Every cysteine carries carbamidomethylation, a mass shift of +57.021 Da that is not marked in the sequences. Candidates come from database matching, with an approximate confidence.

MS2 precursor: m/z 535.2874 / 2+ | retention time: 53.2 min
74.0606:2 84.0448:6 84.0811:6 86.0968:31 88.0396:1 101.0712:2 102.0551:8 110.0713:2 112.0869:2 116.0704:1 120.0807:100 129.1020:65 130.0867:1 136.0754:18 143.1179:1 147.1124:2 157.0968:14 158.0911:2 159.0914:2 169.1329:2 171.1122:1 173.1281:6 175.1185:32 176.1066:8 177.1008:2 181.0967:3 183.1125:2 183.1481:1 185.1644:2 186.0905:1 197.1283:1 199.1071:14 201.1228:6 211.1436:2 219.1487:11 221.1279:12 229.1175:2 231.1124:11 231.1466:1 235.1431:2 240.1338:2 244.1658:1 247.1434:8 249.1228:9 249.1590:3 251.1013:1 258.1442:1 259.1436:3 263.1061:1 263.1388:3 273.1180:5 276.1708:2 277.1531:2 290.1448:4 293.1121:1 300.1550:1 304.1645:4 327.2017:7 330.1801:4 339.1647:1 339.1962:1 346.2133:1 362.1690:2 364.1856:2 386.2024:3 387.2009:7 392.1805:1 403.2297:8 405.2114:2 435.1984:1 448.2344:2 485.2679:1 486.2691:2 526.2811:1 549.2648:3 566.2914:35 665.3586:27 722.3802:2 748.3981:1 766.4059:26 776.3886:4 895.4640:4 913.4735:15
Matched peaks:
175.1185 → y1+
290.1448 → y2+
403.2297 → y3+
566.2914 → y4+
665.3586 → y5+
766.4059 → y6+
913.4735 → y7+
157.0968 → b2+
304.1645 → b3+
405.2114 → b4+
158.0911 → y1-NH3+
273.1180 → y2-NH3+
386.2024 → y3-NH3+
549.2648 → y4-NH3+
748.3981 → y6-H2O+
448.2344 → y7-H2O++
387.2009 → b4-H2O+
486.2691 → b5-H2O+
129.1020 → a2+
276.1708 → a3+
526.2811 → parent-H2O++
173.1281 → internal TV-CO
183.1125 → internal TV-H2O
201.1228 → internal TV
219.1487 → internal VF-CO
221.1279 → internal FT-CO
229.1175 → internal LD
231.1124 → internal FT-H2O
235.1431 → internal VY-CO
247.1434 → internal VF
249.1228 → internal FT
249.1590 → internal YL-CO
263.1388 → internal VY
277.1531 → internal YL
364.1856 → internal TVY
392.1805 → internal YLD
74.0606 → imm T
86.0968 → imm L/I
88.0396 → imm D
112.0869 → imm R-NH3
120.0807 → imm F
136.0754 → imm Y
Assignment: GVFTVYLDR (near certain, 99%)
PTMs: none | Elemental formula: C50H76N12O14 | Calculated monoisotopic mass: 1068.5604 Da | Precursor error: -0.1 ppm | Share of listed intensity explained: 82% | Species: Phaeodactylum tricornutum | Precursor neutral mass: 1068.560 Da | Stretches of unproven order: G1-V2

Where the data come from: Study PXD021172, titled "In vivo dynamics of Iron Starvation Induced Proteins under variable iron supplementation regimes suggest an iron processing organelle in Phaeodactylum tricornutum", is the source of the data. The sample material stems from Phaeodactylum tricornutum. Conditions of this sample: material: cells. Enzyme: trypsin. Spectrometer: Q Exactive Plus.